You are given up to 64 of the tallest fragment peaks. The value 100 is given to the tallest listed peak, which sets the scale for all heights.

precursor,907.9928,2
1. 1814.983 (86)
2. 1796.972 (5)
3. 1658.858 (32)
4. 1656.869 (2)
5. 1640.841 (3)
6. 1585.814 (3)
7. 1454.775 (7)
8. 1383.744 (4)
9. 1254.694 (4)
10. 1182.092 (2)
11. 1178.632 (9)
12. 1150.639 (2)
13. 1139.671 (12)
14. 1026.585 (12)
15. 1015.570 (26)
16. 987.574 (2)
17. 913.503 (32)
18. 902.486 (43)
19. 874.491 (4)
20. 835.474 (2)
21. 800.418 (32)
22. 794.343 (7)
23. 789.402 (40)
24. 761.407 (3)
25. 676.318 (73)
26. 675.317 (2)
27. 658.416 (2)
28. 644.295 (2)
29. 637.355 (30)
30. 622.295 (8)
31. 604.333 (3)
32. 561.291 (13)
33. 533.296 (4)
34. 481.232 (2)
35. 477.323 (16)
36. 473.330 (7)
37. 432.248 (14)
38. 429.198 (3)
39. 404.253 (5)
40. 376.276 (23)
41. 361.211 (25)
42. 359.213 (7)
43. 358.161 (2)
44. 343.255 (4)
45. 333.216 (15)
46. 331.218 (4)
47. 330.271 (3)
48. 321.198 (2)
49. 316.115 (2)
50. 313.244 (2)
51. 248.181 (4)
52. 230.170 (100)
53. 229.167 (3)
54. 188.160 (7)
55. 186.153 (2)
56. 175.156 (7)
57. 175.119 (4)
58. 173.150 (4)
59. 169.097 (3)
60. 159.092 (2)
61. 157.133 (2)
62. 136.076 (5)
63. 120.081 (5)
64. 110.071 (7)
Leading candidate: (tmt)-MAEDLILYC(cam)TK(tmt) (prob. 99%)
Mods: a TMT 6/10/11-plex tag on the N-terminus, carbamidomethylation on C9 and a TMT 6/10/11-plex tag on K11; Chemical formula: C75[13C]8H137N15[15N]2O23S2; Calculated mass: 1813.9724 Da; From protein: Argininosuccinate lyase (ASL, P04424); Protein positions: 256-266; Observed mass: 1813.971 Da; Residues whose order the peaks leave open: none
Explained peaks: 136.076 imm. Y, 230.170 intact tag, 316.115 int. AED, 333.216 a1+, 358.161 int. EDL, 361.211 b1+, 376.276 y1+, 404.253 a2+, 429.198 int. AEDL, 432.248 b2+, 477.323 y2+, 533.296 a3+, 561.291 b3+, 637.355 y3+, 676.318 b4+, 761.407 a5+, 789.402 b5+, 800.418 y4+, 874.491 a6+, 902.486 b6+, 913.503 y5+, 987.574 a7+, 1015.570 b7+, 1026.585 y6+, 1139.671 y7+, 1150.639 a8+, 1178.632 b8+, 1254.694 y8+, 1383.744 y9+, 1454.775 y10+, 1814.983 prec+

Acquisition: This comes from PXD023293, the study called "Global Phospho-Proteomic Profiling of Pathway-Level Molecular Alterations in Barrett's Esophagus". Organism(s): Homo sapiens. The sample: material: esophageal biopsy; multiplexed: Barrett's esophagus, paired adjacent normal and non-Barrett's control biopsies. Enzyme: trypsin. Instrument used: Q Exactive HF-X. The peak lists were processed by MaxQuant, which moves fragments of known charge to their 1+ m/z.